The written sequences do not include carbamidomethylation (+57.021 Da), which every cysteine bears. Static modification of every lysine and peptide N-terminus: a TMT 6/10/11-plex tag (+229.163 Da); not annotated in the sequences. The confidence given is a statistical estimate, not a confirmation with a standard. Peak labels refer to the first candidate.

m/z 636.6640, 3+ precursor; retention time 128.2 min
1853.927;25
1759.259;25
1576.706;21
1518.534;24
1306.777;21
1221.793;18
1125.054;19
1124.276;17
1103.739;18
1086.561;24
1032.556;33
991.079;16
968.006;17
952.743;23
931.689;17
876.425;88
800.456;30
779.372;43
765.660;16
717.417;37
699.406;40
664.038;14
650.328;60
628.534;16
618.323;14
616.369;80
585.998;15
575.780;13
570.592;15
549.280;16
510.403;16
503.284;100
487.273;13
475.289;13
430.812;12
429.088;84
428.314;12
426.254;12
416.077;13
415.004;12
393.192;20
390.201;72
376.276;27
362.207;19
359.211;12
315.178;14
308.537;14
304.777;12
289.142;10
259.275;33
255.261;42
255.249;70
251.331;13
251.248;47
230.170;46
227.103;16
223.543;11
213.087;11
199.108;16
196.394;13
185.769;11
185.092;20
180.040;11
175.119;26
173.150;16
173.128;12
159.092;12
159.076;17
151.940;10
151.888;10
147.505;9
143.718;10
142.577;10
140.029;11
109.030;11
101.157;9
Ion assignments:
175.119 y1 +R
393.192 y3 +MS
549.280 y5 +GV
650.328 y6 +T
779.372 y7 +E
876.425 y8 +P
390.201 b1 +C
503.284 b2 +L
616.369 b3 +L
717.417 b4 +T
1032.556 b7 +TVD
699.406 b4-H2O
800.456 b5-H2O
362.207 a1
475.289 a2
230.170 intact tag
Peptide call: CLLTTVDPETGVMSR
Confidence: 0.99
Monoisotopic mass: 1906.9695 Da | Mass error: +0.3 ppm | Backbone bonds with an ion: 10 of 14 | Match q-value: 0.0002 | Protein match: Mitochondrial amidoxime-reducing component 1-like (A0A3Q2DTL8) | Taxon: Cyprinodon variegatus | Measured neutral mass: 1906.970 Da | Stretches of unproven order: T5-D7, G11-V12, M13-S14

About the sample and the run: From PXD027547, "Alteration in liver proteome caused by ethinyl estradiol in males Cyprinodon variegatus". The sample was obtained from Cyprinodon variegatus. Recorded for this sample: run type: fraction series; material: liver; sex: male; TMT mix: 5 ethinyl estradiol 100 ng/L pools and 5 solvent control (DMSO) pools; time: 7 days exposure. The enzyme used for digestion was trypsin. The instrument was LTQ Orbitrap Elite.